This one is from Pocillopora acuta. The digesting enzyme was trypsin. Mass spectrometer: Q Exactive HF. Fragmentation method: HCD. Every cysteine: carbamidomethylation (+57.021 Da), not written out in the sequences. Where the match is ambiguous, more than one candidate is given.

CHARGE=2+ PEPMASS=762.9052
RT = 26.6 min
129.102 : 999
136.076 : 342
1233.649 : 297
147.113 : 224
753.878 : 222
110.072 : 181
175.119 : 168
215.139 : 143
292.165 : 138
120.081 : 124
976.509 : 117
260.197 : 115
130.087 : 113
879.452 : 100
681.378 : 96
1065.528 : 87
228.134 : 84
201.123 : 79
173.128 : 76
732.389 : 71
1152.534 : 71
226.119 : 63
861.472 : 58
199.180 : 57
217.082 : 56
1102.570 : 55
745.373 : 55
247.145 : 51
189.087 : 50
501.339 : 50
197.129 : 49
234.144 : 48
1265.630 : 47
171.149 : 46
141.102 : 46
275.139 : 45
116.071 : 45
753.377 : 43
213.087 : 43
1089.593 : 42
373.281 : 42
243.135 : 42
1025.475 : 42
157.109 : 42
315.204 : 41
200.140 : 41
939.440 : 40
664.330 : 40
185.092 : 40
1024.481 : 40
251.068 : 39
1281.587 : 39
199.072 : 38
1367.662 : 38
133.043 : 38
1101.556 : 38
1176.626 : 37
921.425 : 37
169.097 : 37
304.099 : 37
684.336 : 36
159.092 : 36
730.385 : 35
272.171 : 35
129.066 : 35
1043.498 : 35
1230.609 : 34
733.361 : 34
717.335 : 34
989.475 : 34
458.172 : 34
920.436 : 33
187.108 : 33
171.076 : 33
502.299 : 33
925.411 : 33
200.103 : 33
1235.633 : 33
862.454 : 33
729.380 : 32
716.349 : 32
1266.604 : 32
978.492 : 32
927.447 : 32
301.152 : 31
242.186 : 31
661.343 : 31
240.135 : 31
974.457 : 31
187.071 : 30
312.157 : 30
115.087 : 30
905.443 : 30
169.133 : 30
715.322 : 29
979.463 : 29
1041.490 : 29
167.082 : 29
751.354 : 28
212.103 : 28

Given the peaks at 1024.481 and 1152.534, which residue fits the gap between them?
The gap comes to 128.053. The residue that fits is glutamine (Q), residue mass 128.059.

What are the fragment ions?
{"y1-H2O": 129.102, "y1-NH3": 130.087, "imm(C(cam))": 133.043, "imm(Y)": 136.076, "y1": 147.113, "y2-H2O": 242.186, "y2": 260.197, "b2-NH3": 275.139, "b2": 292.165, "y3": 373.281, "y4": 501.339, "b6": 664.330, "y12²⁺": 681.378, "b8": 925.411, "y8": 976.509, "b9": 1024.481, "y9": 1089.593, "b10": 1152.534, "y10": 1176.626, "y11": 1233.649, "b11": 1265.630}

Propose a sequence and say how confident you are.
{"YKGSIDCTVQIIK": "99%"}
Probable co-eluting peptide: ELSEGEFTEGANIK/2 at m/z 762.36, with b2 243.135, y5 502.299, y7 732.389, y8 879.452, y12 1281.587